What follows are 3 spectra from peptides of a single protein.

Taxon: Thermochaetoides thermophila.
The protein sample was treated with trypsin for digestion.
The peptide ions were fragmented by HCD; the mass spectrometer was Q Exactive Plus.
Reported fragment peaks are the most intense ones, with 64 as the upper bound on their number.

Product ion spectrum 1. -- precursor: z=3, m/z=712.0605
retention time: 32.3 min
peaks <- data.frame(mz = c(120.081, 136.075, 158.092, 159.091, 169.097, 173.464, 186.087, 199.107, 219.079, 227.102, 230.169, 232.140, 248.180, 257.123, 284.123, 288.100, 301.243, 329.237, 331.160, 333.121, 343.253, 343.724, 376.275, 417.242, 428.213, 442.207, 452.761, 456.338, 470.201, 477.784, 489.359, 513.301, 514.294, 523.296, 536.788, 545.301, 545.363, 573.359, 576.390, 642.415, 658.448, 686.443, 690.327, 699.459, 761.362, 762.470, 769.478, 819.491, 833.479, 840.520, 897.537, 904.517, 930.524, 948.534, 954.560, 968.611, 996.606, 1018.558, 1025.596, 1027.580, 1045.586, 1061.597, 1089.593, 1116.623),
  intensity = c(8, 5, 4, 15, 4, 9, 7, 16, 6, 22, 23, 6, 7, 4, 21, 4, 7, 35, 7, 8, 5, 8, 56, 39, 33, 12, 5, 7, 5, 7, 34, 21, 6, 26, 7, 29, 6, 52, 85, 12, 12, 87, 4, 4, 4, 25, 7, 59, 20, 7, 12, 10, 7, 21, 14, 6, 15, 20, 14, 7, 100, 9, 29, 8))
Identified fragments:
120.081  immonium F
158.092  int. AN-CO
159.091  immonium W
169.097  int. AP
186.087  int. AN
199.107  int. PE-CO
219.079  int. M[Oxidation]A
227.102  int. PE
230.169  tag ion
257.123  int. ANA
284.123  int. PEG
301.243  a1
329.237  b1
333.121  int. M[Oxidation]AN
376.275  y1
470.201  int. PEGW
489.359  y2
514.294  y7-H2O(2+)
523.296  y7(2+)
545.363  a3
573.359  b3
576.390  y3
658.448  a4
686.443  b4
690.327  int. PFIM[Oxidation]AN
762.470  y4
769.478  b5-CH4SO
819.491  y5
833.479  b5
840.520  b6-CH4SO
904.517  b6
930.524  y6-H2O
948.534  y6
954.560  b7-CH4SO
1018.558  b7
1025.596  b8-CH4SO
1027.580  y7-H2O
1045.586  y7
1061.597  a8
1089.593  b8
1116.623  y8
Putative peptide: [TMT6plex]-VPFIM[Oxidation]ANAPEGWSLK[TMT6plex]
Probability correct: 99%

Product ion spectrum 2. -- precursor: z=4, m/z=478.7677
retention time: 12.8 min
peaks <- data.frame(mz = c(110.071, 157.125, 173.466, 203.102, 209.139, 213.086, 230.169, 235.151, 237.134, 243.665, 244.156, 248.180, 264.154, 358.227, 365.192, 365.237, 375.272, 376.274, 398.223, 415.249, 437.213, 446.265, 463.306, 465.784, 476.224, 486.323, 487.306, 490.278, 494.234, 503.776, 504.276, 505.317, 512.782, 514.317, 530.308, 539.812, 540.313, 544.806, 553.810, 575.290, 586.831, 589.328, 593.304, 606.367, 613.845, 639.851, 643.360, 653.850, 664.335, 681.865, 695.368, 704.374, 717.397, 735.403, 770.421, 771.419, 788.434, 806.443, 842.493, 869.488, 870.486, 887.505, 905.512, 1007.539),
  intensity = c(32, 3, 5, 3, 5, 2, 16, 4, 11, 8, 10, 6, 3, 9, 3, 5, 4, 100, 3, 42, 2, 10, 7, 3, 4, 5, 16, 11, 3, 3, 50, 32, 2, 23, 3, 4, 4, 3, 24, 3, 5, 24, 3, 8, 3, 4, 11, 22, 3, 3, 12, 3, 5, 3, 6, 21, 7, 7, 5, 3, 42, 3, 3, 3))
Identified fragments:
110.071  immonium H
209.139  int. VH-CO
230.169  tag ion
237.134  int. VH
244.156  y2-H2O(2+)
358.227  b1
365.192  int. QVH
376.274  y1
398.223  b2-NH3
415.249  b2
437.213  int. HVAE
486.323  a3
487.306  y2-H2O
494.234  int. EQVH
504.276  b7(2+)
505.317  y2
512.782  y7-H2O(2+)
514.317  b3
544.806  b8-H2O(2+)
553.810  b8(2+)
589.328  b9(2+)
606.367  y3
643.360  b4
653.850  b10(2+)
695.368  b11-H2O(2+)
704.374  b11(2+)
717.397  y4-H2O
735.403  y4
771.419  b5
788.434  y5-H2O
806.443  y5
842.493  a6
870.486  b6
887.505  y6-H2O
905.512  y6
1007.539  b7
Putative peptide: [TMT6plex]-QGVEQVHVAETEK[TMT6plex]
Probability correct: 99%

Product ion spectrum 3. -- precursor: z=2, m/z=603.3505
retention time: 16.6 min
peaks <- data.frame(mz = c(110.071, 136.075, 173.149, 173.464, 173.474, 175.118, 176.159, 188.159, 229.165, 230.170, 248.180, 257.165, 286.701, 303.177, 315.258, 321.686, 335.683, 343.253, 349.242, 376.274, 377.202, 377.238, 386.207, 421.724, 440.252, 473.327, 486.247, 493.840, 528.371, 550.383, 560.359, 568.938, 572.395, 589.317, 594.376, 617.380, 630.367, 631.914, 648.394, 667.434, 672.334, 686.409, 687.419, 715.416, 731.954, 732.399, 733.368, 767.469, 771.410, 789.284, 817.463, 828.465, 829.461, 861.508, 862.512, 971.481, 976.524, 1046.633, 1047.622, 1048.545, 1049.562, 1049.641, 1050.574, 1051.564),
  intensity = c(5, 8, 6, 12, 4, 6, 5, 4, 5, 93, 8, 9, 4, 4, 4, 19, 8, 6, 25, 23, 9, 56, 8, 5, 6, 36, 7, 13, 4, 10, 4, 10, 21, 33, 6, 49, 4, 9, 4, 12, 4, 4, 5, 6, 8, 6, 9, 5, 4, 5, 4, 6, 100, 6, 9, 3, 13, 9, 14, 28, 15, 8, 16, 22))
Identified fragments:
230.170  tag ion
349.242  a1
376.274  y1
377.238  b1
473.327  y2
560.359  y3
589.317  b3
617.380  y4
733.368  b5
829.461  y6
Putative peptide: [TMT6plex]-FPDGSPK[TMT6plex]
Probability correct: 99%

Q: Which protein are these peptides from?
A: 2,3-bisphosphoglycerate-independent phosphoglycerate mutase (CTHT_0016420, G0S293, Chaetomium thermophilum).

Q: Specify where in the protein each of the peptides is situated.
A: QGVEQVHVAETEK (323-335), FPDGSPK (457-463), VPFIMANAPEGWSLK (471-485).

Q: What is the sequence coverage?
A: Covered: 35 of 519 residues = 7%.